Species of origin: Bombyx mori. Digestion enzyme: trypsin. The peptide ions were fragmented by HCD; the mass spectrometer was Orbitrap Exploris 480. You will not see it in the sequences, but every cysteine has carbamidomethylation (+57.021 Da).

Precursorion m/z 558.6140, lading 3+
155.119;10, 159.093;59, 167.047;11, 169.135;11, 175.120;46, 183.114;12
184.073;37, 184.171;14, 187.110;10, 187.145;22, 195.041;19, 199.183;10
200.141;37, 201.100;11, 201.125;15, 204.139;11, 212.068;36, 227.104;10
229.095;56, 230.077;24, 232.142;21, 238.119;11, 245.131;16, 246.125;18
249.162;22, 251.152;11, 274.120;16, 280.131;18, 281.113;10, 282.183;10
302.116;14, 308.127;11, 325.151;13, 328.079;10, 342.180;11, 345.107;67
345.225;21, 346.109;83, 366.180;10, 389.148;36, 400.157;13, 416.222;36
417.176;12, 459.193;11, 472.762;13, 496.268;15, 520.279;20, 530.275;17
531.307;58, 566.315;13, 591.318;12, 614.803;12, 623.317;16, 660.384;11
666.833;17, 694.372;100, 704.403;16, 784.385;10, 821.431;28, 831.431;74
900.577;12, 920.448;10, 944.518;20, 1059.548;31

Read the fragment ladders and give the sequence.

Precursor neutral mass is 1672.820 Da (m/z 558.6140, charge state 3+).

In the y series, reading runs from the C-terminus and begins at water plus a proton (19.018):
y1 175.120: +156.102 = R
y2 232.142: +57.022 = G
y3 345.225: +113.083 = L/I
y4 531.307: +186.082 = W
y5 694.372: +163.065 = Y
y6 831.431: +137.059 = H
y7 944.518: +113.087 = L/I
y8 1059.548: +115.030 = D
How far from the last y ion to MH+? 614.28 = a gap, left open

b ions in order from the N-terminus, measured from a proton (1.007):
b2 229.095: +228.088 = a gap consistent with M + P, or N + N
b3 342.180: +113.085 = L/I

From b 342.180, y 1059.548 and the neutral mass: 273.11 = a gap consistent with C(+57.02) + L/I, or S + W

Result: [gap 228.088]L[gap 273.11]DLHYWLGR, incomplete where a mass is shown. L = Leu or Ile.

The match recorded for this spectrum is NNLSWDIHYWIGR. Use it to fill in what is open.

228.088: NN, 228.086 by calculation
273.11: SW, 273.111 by calculation
The whole peptide comes to 1672.811 Da, against 1672.820 measured.

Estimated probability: 99%
Peaks accounted for: 175.120 y1, 232.142 y2, 345.225 y3, 531.307 y4, 694.372 y5, 831.431 y6, 416.222 y6^2, 944.518 y7, 472.762 y7^2, 1059.548 y8, 530.275 y8^2, 623.317 y9^2, 666.833 y10^2, 229.095 b2, 342.180 b3, 614.803 y9-NH3^2, 212.068 b2-NH3, 325.151 b3-NH3, 201.100 a2, 183.114 internal-LS-H2O, 201.125 internal-LS, 246.125 internal-SW-CO, 251.152 internal-IH, 274.120 internal-SW, 302.116 internal-WD, 366.180 internal-DIH, 389.148 internal-SWD, 159.093 imm(W)